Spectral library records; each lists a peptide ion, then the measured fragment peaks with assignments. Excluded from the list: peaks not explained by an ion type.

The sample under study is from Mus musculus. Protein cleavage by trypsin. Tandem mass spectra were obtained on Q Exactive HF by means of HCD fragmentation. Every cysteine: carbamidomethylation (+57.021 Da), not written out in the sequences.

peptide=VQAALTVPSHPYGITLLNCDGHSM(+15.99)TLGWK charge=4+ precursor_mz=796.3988
228.134	100	b2
254.149	11	internal GIT-H2O
256.164	14	internal AAL
268.165	26	internal ALT-H2O
271.139	12	internal QAA
272.160	6	internal GIT
282.144	5	b3-NH3
286.175	12	internal ALT
299.170	44	b3
304.140	25	internal PSH-H2O
318.144	22	internal PYG
322.150	20	internal PSH
333.191	13	y2
353.179	4	b4-NH3
357.213	17	internal AALT
370.206	9	b4
390.213	22	y3
419.200	2	internal PSHP
421.216	3	internal VPSH
431.229	10	internal PYGI
503.296	10	y4
532.275	6	internal PYGIT
604.340	10	y5
639.286	6	internal PSHPYG
645.361	9	internal PYGITL
687.377	7	y6-CH4SO
751.366	3	y6
774.415	19	y7-CH4SO
838.418	10	y7
911.468	2	y8-CH4SO
1032.502	9	y9
1058.020	8	y19-CH4SO²⁺
1083.521	12	y10-CH4SO
1090.024	6	y19²⁺
1147.535	8	y10
1243.548	9	y11-CH4SO
1307.558	3	y11
1357.588	15	y12-CH4SO
1421.590	7	y12
1470.682	10	y13-CH4SO
1534.688	4	y13
1583.752	5	y14-CH4SO
1684.802	7	y15-CH4SO
1748.806	4	y15
2115.024	6	y19-CH4SO
Confidence in the match: 99%

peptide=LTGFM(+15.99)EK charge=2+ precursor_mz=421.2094
74.061	6	Imm-T
84.045	3	Imm-E-H2O
84.081	11	Imm-K-NH3
86.097	100	Imm-L/I
102.055	2	Imm-E
120.081	4	Imm-F
129.102	14	y1-H2O
130.086	7	y1-NH3
147.112	13	y1
187.144	13	a2
205.097	3	internal GF
215.138	4	b2
258.144	5	y2-H2O
267.116	4	internal FM(+15.99)-CO
276.155	4	y2
295.110	1	internal FM(+15.99)
563.281	8	y5-CH4SO
627.275	2	y5
664.330	7	y6-CH4SO
728.329	3	y6
Confidence in the match: 95%

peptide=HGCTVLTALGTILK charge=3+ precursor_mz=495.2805
110.071	100	Imm-H
129.102	44	y1-H2O
130.086	28	y1-NH3
141.065	5	internal GT-H2O
143.118	14	internal LG-CO
145.097	35	internal TA-CO
147.112	51	y1
155.082	4	internal TA-H2O
157.133	22	internal AL-CO
159.076	8	internal GT
167.092	4	a2
171.112	5	internal LG
173.092	20	internal TA
185.127	5	internal AL
187.144	27	y3²⁺
195.087	70	b2
197.128	27	internal LT-H2O
215.139	19	internal LT
219.581	5	b4-H2O²⁺
242.185	14	y2-H2O
254.149	75	internal LGT-H2O
260.197	47	y2
262.086	4	internal CT
269.115	6	b5-H2O²⁺
272.159	41	internal LGT
278.121	6	b5²⁺
337.106	8	b3-H2O
343.196	14	internal TALG
355.116	29	b3
373.282	26	y3
376.179	5	b7-H2O²⁺
385.245	14	internal VLTA
411.700	6	b8-H2O²⁺
428.170	7	a4
438.154	79	b4-H2O
456.165	70	b4
474.331	11	y4
513.341	7	y5-H2O
527.241	32	a5
531.349	56	y5
537.224	50	b5-H2O
555.232	73	b5
644.432	36	y6
668.317	26	b6
715.470	24	y7
751.353	18	b7-H2O
769.367	5	b7
816.513	21	y8
822.388	5	b8-H2O
840.405	6	b8
Confidence in the match: 99%

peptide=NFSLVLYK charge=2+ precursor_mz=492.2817
72.081	23	Imm-V
84.081	21	Imm-K-NH3
86.097	41	Imm-L/I
87.056	14	a1
101.108	2	Imm-K
120.081	100	Imm-F
129.102	25	y1-H2O
130.086	16	y1-NH3
136.075	22	Imm-Y
147.112	33	y1
173.128	10	internal SL-CO
185.164	6	internal LV-CO
201.123	21	internal SL
207.113	2	internal FS-CO
213.159	10	internal LV
217.096	17	internal FS-H2O
234.123	41	a2
235.105	1	internal FS
245.091	9	b2-NH3
249.159	8	internal LY-CO
262.118	7	b2
277.154	3	internal LY
282.180	1	internal SLV-H2O
292.166	5	y2-H2O
300.191	27	internal SLV
310.175	33	y2
326.243	4	internal LVL
331.139	2	b3-H2O
332.124	1	b3-NH3
413.274	4	internal SLVL
423.259	14	y3
522.330	6	y4
635.410	3	y5
722.445	6	y6
Confidence in the match: 99%

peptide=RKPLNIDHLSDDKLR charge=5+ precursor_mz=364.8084
157.108	17	y1-H2O
158.092	8	y1-NH3
175.072	2	internal SD-CO
175.119	61	y1
183.112	4	internal LS-H2O
183.148	6	internal PL-CO
200.139	26	y3-NH3²⁺
201.123	2	internal LS
203.065	2	internal SD
208.653	4	y3²⁺
211.144	2	internal PL
223.155	10	internal HL-CO
225.097	8	internal DH-CO
244.128	2	internal DK
251.150	10	internal HL
253.093	21	internal DH
257.160	3	y4-H2O²⁺
257.653	4	y4-NH3²⁺
266.165	25	y4²⁺
268.176	12	b2-NH3
271.175	12	y2-NH3
285.202	30	b2
288.203	100	y2
296.681	9	b5-NH3²⁺
320.173	2	internal HLS-H2O
323.679	3	y5²⁺
325.186	3	internal PLN
338.180	12	internal HLS
367.194	8	y6²⁺
416.297	22	y3
419.251	14	b7²⁺
453.208	7	internal DHLS
467.344	9	a4
478.774	3	b8-H2O²⁺
479.264	5	b8-NH3²⁺
480.219	3	internal NIDH
487.779	17	b8²⁺
492.263	2	y8²⁺
495.340	3	b4
531.326	11	y4
592.355	2	b5-NH3
609.379	9	b5
646.348	8	y5
733.381	20	y6
837.491	17	b7
846.466	7	y7
Confidence in the match: 98%

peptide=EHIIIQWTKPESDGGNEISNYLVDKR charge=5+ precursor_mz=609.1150
223.156	3	internal HI-CO
226.155	3	internal KP
227.102	12	internal PE
227.175	3	internal II
230.149	5	internal TK
242.149	4	internal IQ
249.098	45	b2-H2O
251.149	4	internal HI
267.108	65	b2
303.213	96	y2
314.134	3	internal PES
362.181	22	b3-H2O
365.146	10	internal SNY
380.192	100	b3
397.228	4	y6²⁺
418.238	12	y3
429.160	10	internal PESD
465.281	3	a4
475.265	16	b4-H2O
478.226	3	internal ISNY
489.257	3	y8-NH3²⁺
493.277	45	b4
497.770	20	y8²⁺
517.308	23	y4
554.312	8	y9²⁺
606.358	20	b5
630.389	36	y5
734.418	5	b6
793.457	22	y6
824.887	19	y15-H2O²⁺
890.474	3	y7-NH3
907.494	13	y7
920.506	4	b7
977.504	12	y8-NH3
994.529	38	y8
Confidence in the match: 99%